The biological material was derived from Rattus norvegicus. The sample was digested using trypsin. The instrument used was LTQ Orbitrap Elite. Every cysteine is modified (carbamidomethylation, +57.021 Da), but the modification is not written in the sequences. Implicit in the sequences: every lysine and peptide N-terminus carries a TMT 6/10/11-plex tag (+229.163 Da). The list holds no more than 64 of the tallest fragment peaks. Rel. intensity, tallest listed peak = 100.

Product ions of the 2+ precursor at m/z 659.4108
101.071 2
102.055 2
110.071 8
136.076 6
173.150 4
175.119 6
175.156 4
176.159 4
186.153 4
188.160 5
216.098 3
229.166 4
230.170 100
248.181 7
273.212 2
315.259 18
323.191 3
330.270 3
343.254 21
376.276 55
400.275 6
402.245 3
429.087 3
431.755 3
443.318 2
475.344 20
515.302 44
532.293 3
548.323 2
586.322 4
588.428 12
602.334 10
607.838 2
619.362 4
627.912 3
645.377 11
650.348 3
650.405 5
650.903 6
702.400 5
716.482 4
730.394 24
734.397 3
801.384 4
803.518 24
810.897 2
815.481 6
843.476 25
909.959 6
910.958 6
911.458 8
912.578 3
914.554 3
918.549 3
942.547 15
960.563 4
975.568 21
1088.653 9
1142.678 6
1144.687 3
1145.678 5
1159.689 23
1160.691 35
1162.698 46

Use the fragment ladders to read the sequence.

The neutral mass of the precursor (m/z 659.4108, 2+) is 1316.807 Da.

y ions read from the C-terminal end; the starting point is water plus a proton (19.018):
y1 376.276: +357.258 = K(+229.16)
y2 475.344: +99.068 = V
y3 588.428: +113.084 = L/I
y4 716.482: +128.054 = Q
y5 803.518: +87.036 = S
y6 918.549: +115.031 = D
y7 975.568: +57.019 = G
Mass difference, last y ion to MH+: 342.25 = L/I with the terminal +229.16

For the b series, read from the N-terminus and start from a proton (1.007):
b1 343.254: +342.247 = L/I with the terminal +229.16
b2 400.275: +57.021 = G
b3 515.302: +115.027 = D
b4 602.334: +87.032 = S
b5 730.394: +128.060 = Q
b6 843.476: +113.082 = L/I
b7 942.547: +99.071 = V
Gap from the last b ion to MH+ - H2O: 357.26 = K(+229.16)

The peptide in the match is LGDSQLVK, at 1316.807 Da by calculation. These steps cannot tell L from I.

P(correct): 0.99
Peak labels: 101.071 is Imm-Q | 216.098 is int(SQ) | 230.170 is intact tag | 315.259 is a1 | 343.254 is b1 | 376.276 is y1 | 400.275 is b2 | 475.344 is y2 | 515.302 is b3 | 588.428 is y3 | 602.334 is b4 | 650.405 is precursor-H2O++ | 650.903 is precursor-NH3++ | 702.400 is a5 | 716.482 is y4 | 730.394 is b5 | 803.518 is y5 | 815.481 is a6 | 843.476 is b6 | 914.554 is a7 | 918.549 is y6 | 942.547 is b7 | 975.568 is y7